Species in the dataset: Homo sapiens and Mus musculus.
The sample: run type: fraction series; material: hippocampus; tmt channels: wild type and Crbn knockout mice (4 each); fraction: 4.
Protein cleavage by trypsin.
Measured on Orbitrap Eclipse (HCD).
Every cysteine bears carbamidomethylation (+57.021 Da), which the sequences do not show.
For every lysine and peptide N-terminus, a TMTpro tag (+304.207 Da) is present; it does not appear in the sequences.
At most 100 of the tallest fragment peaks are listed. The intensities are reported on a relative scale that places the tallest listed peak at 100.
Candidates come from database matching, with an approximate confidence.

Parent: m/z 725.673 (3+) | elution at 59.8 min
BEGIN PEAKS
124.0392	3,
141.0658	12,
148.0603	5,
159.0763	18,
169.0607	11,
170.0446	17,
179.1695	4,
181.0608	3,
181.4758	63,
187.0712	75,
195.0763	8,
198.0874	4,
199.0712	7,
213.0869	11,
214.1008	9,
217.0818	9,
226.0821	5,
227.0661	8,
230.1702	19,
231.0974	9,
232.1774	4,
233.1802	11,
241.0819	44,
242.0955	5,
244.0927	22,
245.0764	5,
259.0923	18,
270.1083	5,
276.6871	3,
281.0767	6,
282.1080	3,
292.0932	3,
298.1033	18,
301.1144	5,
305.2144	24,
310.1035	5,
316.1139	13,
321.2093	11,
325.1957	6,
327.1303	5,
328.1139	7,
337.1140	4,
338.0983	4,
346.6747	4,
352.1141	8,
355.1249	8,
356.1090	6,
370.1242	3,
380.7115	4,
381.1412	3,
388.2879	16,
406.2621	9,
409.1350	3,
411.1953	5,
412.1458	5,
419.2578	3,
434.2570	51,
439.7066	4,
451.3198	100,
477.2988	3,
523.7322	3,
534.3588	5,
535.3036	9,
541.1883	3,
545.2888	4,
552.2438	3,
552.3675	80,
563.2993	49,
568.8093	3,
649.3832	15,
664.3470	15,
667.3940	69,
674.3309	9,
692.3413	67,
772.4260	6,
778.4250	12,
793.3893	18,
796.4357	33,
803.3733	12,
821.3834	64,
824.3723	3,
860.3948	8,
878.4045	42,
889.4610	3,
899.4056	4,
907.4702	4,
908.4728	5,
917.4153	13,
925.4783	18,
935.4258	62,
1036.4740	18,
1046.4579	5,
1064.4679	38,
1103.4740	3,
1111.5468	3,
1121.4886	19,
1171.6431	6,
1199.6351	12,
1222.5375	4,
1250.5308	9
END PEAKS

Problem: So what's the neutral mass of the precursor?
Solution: 2173.997 Da, where the mass equals 3 times (m/z − 1.00728).

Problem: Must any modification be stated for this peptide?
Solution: None to report.

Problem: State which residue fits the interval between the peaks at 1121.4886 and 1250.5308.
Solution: It works out to 129.0422, which fits glutamate (E) (residue mass 129.0426).

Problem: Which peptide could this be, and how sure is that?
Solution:
* EEEEGGEGEEEDTK (very strong)

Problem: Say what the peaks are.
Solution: 159.0763 internal EG-CO, 169.0607 internal EG-H2O, 187.0712 internal EG, 199.0712 internal DT-H2O, 217.0818 internal DT, 226.0821 internal EGG-H2O, 227.0661 internal ED-H2O, 231.0974 internal EE-CO, 241.0819 internal EE-H2O, 244.0927 internal EGG, 245.0764 internal ED, 259.0923 internal EE, 276.6871 y2^2, 298.1033 internal EEG-H2O, 301.1144 internal GGEG, 305.2144 intact tag, 316.1139 internal EEG, 325.1957 y3-H2O^2, 406.2621 a1, 434.2570 b1, 451.3198 y1, 534.3588 y2-H2O, 535.3036 a2, 545.2888 b2-H2O, 552.3675 y2, 563.2993 b2, 649.3832 y3-H2O, 664.3470 a3, 667.3940 y3, 674.3309 b3-H2O, 692.3413 b3, 778.4250 y4-H2O, 793.3893 a4, 796.4357 y4, 803.3733 b4-H2O, 821.3834 b4, 860.3948 b5-H2O, 878.4045 b5, 907.4702 y5-H2O, 908.4728 y5-H2O+i, 917.4153 b6-H2O, 925.4783 y5, 935.4258 b6, 1036.4740 a7, 1046.4579 b7-H2O, 1064.4679 b7, 1103.4740 b8-H2O, 1111.5468 y7, 1121.4886 b8, 1222.5375 a9, 1250.5308 b9

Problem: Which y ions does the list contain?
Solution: y1, y2, y3, y4, y5 and y7.

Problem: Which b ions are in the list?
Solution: b1, b2, b3, b4, b5, b6, b7, b8 and b9.